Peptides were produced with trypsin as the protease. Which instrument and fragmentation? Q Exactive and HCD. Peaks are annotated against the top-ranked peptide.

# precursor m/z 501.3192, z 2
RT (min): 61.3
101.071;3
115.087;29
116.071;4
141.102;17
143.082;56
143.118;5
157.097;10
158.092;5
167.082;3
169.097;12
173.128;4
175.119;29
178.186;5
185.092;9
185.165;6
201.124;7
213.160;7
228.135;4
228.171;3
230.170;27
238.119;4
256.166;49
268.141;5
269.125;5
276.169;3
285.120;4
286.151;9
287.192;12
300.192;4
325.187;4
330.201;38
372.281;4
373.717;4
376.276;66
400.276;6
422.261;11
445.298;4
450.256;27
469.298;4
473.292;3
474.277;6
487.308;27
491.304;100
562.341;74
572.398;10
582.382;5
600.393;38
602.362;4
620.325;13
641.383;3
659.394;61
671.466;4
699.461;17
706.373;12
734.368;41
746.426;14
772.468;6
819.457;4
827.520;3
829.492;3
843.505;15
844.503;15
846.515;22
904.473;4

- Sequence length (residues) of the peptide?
  Residues: 7.

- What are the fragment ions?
  158.09: y1-NH3, 175.12: y1, 230.17: cleaved tag, 372.28: a2, 400.28: b2, 469.30: b3-H2O, 487.31: b3, 572.40: a4, 582.38: b4-H2O, 600.39: b4, 602.36: y5, 827.52: b6

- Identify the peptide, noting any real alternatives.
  {"[TMT6plex]-LGSLNLR": "90%"}